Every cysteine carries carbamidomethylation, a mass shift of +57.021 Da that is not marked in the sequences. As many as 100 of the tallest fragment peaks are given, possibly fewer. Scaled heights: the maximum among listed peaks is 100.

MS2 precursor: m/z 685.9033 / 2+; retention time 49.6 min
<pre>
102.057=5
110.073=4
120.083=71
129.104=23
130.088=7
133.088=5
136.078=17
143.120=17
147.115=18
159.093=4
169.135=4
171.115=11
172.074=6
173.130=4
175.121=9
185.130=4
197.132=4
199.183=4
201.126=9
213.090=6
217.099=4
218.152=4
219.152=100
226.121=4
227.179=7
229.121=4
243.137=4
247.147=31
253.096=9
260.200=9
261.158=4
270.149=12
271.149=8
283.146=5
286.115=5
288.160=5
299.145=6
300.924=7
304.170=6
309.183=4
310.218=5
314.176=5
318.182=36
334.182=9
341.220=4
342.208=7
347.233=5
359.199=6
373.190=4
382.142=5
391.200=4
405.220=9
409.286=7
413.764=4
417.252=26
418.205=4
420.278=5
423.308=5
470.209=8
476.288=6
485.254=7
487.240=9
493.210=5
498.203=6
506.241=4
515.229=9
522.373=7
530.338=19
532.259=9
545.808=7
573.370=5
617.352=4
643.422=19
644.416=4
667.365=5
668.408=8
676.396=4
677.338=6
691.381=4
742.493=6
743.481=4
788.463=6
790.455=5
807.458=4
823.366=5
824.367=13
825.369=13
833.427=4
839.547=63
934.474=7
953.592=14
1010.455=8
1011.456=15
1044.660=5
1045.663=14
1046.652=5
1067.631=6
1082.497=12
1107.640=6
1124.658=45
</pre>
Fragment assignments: 147.115 = y1 +K, 261.158 = y2 +N, 318.182 = y3 +G, 417.252 = y4 +V, 530.338 = y5 +L, 643.422 = y6 +L, 742.493 = y7 +V, 839.547 = y8 +P, 420.278 = y8^2, 953.592 = y9 +N, 1067.631 = y10 +N, 1124.658 = y11 +G, 247.147 = b2 +FV, 304.170 = b3 +G, 532.259 = b5 +NN, 129.104 = y1-H2O, 130.088 = y1-NH3, 1107.640 = y11-NH3, 515.229 = b5-NH3, 219.152 = a2, 169.135 = int PV-CO, 172.074 = int GN, 197.132 = int PV, 199.183 = int LL-CO, 227.179 = int LL, 310.218 = int PVL, 522.373 = int PVLLV, 120.083 = immonium F
Peptide: FVGNNPVLLVGNK, 0.99
Modified residues: none; Precursor mass error: +14.8 ppm; Intensity explained: 54%; Cleavages seen: 11 of 12; Residues the ladder does not order: F1-V2

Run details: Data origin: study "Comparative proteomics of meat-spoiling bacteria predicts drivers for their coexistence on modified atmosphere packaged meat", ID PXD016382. Experimental condition: material: bacterial cells; medium: meat simulation medium; time: exponential growth phase. Cleavage enzyme: trypsin. Fragment spectra were generated by HCD and measured on Q Exactive HF-X.